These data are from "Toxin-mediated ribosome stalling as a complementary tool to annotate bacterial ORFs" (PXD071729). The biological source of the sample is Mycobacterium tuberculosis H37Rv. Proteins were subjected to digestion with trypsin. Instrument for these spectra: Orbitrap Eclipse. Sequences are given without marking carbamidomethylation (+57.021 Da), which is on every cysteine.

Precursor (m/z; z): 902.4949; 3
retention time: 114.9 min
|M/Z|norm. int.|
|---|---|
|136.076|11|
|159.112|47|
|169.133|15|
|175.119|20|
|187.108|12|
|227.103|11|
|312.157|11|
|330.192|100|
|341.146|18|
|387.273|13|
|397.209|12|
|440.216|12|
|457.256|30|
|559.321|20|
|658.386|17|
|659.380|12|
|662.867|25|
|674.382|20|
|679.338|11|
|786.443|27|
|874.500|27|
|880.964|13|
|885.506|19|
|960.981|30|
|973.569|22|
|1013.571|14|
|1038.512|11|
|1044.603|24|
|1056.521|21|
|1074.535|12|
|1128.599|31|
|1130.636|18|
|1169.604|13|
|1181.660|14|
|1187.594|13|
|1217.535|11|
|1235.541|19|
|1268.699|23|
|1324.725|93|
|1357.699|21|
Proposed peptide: EATLLVDGQELLVPVDQVQVGDLVR (confidence 90%)
Molecular formula: C119H201N31O40
Precursor mass error: -0.7 ppm
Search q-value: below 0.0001
From protein: Probable copper-exporting P-type ATPase V (ctpV, P9WPS3)
Residues: 263-287
Neutral mass: 2704.463 Da
Order not shown by the fragments: E1-E10, L12-V13, P14-V15, G21-D22, L23-V24
Interpreted peaks: 175.119 is y1; 387.273 is y3; 559.321 is y5; 658.386 is y6; 786.443 is y7; 885.506 is y8; 1013.571 is y9; 1128.599 is y10; 1324.725 is y12; 662.867 is y12 2+; 1056.521 is b10; 1169.604 is b11; 397.209 is b4-H2O; 1038.512 is b10-H2O; 312.157 is internal PVD; 440.216 is internal PVDQ
Probably mixed in: SVANYHLM(ox)SDTPENLCYETVSHAVTVAESVIR (4+, m/z 902.93): 187.108 is b2; 674.382 is y6; 874.500 is y8; 973.569 is y9; 1044.603 is y10; 1181.660 is y11; 1235.541 is b11; 1268.699 is y12